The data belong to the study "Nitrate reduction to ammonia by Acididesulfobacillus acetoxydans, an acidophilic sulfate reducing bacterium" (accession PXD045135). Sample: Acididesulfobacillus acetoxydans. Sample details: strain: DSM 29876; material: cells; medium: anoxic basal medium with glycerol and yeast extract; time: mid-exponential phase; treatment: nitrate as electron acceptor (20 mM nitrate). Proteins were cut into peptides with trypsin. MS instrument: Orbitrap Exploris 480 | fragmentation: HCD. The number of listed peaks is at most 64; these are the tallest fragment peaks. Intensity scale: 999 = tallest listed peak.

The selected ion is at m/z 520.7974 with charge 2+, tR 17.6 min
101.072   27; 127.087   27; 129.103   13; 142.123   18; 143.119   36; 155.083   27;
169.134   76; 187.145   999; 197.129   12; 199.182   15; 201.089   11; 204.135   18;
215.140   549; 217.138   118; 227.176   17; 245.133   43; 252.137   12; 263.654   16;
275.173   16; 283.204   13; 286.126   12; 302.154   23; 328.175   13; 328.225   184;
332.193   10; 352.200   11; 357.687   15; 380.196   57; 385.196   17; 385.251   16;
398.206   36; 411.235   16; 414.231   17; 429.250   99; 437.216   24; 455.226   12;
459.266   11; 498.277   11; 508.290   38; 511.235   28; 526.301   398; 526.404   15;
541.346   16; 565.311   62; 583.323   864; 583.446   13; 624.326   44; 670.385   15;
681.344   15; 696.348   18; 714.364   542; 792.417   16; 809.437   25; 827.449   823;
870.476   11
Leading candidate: GLAEEGVPIR [90%]
PTMs: none
Molecular formula: C45H77N13O15
Theoretical neutral mass: 1039.5662 Da
Precursor mass error: +13.5 ppm
Share of listed intensity explained: 2%
Bond coverage: 4 of 9
Source protein: Uroporphyrinogen decarboxylase (DEACI_0708, A0A8S0W6Q3)
Protein positions: 221-230
Observed mass: 1039.580 Da
Residues the ladder does not order: G1-L2, A3-E4, G6-V7, P8-R10
Fragment matches: 385.251 (y3), 541.346 (y5), 670.385 (y6), 870.476 (y8), 143.119 (a2)
Probably co-isolated: TILMGPPGAGK (2+), giving 204.135 (y2), 215.140 (b2), 275.173 (y3), 328.225 (b3), 332.193 (y4), 459.266 (b4), 526.301 (y6), 583.323 (y7), 714.364 (y8), 827.449 (y9)